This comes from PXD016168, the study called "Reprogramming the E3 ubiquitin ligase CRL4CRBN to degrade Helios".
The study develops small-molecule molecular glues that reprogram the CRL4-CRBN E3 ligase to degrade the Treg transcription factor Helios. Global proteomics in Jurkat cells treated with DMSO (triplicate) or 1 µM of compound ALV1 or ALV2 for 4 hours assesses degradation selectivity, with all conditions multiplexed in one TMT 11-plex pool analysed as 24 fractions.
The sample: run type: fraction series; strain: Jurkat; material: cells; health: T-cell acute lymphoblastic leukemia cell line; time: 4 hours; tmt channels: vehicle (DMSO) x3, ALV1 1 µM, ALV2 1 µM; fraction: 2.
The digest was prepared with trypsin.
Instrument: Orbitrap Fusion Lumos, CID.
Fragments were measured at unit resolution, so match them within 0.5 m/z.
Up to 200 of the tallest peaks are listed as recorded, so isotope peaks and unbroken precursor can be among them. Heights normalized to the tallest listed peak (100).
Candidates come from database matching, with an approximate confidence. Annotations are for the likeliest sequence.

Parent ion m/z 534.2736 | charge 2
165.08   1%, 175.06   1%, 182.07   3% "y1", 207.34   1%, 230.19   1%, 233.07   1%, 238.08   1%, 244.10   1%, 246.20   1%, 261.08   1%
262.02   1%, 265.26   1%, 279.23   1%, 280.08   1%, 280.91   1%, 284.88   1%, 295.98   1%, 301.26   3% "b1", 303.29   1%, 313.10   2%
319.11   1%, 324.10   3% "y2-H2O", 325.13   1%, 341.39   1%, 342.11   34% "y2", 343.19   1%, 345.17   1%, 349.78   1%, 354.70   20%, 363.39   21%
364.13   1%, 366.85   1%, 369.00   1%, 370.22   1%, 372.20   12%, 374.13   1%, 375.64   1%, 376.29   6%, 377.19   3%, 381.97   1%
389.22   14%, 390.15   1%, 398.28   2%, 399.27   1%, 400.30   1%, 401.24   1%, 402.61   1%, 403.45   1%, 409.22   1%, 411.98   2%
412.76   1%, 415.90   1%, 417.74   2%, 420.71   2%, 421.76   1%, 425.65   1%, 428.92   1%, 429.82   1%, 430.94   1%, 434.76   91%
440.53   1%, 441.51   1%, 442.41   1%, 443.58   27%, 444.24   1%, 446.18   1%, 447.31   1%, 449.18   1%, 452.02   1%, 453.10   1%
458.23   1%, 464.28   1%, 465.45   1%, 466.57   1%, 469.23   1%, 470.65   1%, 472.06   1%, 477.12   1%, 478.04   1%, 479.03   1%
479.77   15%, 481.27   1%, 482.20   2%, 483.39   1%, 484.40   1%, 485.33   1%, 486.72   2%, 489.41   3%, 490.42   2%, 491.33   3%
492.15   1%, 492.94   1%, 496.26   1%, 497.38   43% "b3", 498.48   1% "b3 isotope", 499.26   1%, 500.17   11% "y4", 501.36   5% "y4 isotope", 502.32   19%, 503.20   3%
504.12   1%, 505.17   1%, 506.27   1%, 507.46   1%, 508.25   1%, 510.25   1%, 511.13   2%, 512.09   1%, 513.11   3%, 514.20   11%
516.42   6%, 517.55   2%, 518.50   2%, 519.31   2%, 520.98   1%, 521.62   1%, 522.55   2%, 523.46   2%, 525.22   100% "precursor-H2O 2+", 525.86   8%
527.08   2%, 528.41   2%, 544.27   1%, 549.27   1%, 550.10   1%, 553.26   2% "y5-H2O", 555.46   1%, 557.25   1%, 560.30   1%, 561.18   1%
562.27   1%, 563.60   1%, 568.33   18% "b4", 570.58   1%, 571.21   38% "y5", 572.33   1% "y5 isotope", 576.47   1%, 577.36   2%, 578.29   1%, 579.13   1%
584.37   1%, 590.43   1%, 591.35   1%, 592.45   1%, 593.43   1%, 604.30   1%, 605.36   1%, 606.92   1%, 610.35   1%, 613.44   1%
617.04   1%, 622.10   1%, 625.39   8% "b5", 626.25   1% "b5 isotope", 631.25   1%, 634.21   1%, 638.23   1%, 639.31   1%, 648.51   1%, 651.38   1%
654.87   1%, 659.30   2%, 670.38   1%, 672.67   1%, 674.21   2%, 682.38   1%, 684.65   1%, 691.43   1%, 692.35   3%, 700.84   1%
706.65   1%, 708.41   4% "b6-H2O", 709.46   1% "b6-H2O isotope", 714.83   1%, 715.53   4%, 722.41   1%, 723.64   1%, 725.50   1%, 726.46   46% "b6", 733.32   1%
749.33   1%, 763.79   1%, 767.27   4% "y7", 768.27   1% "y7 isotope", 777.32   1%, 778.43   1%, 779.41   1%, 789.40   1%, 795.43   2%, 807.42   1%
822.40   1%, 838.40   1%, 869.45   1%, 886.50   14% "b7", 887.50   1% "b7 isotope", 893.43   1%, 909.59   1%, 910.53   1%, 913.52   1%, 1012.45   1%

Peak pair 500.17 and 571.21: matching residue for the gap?
Gap of 71.04 observed, consistent with residue mass 71.04 for alanine (A).

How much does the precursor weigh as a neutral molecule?
With 1.00728 as the proton mass, (m/z − 1.00728) × 2 = 1066.533 Da.

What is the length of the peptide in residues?
It contains 8 residues.

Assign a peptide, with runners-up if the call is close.
[TMT6plex]-APVAGTC[Carbamidomethyl]Y (confidence 0.99)

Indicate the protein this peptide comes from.
Phosphatidylethanolamine-binding protein 1 (PEBP1, P30086), residues 162 to 169.

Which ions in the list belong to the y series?
y1, y2, y4, y5 and y7.

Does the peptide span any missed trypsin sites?
There are none.